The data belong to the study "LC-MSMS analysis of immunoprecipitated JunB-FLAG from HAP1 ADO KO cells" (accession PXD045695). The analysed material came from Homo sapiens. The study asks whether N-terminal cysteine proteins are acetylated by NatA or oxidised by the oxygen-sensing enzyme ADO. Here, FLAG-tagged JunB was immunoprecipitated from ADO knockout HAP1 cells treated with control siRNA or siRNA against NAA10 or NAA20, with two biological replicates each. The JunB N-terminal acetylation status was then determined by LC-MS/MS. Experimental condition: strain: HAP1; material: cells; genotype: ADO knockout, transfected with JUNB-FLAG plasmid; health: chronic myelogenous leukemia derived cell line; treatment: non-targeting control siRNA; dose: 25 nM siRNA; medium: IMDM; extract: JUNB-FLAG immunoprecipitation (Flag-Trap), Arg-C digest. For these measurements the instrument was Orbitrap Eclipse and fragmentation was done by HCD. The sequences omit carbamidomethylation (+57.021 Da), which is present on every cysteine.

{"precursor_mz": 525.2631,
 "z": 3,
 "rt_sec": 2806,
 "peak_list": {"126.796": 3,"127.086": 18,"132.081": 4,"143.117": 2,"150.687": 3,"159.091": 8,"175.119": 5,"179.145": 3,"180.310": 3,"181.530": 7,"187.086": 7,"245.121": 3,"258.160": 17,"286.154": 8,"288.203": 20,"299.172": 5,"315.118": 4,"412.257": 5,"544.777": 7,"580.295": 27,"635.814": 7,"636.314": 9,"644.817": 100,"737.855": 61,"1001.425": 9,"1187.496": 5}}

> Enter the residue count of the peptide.
It contains 12 residues.

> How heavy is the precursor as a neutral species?
Multiplying (m/z − 1.00728) by 3 gives a neutral mass of 1572.767 Da.

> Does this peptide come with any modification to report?
No modifications to list.

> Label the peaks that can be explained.
y1+ +R 175.119
y2+ +L 288.203
y8++ 544.777
y9++ +A 580.295
y10++ +E 644.817
y11++ +W 737.855
b2+ +VW 286.154
y10-H2O++ 635.814
a2+ 258.160
imm. W 159.091
y10-H2O++ isotope 636.314

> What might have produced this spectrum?
  VWEAWREEAELR | 0.99

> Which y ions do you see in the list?
y1, y2, y8, y9, y10 and y11.

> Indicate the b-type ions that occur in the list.
b2.

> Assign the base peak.
m/z 644.817 = y10++; the last 10 residues (EAWREEAELR), charge 2+.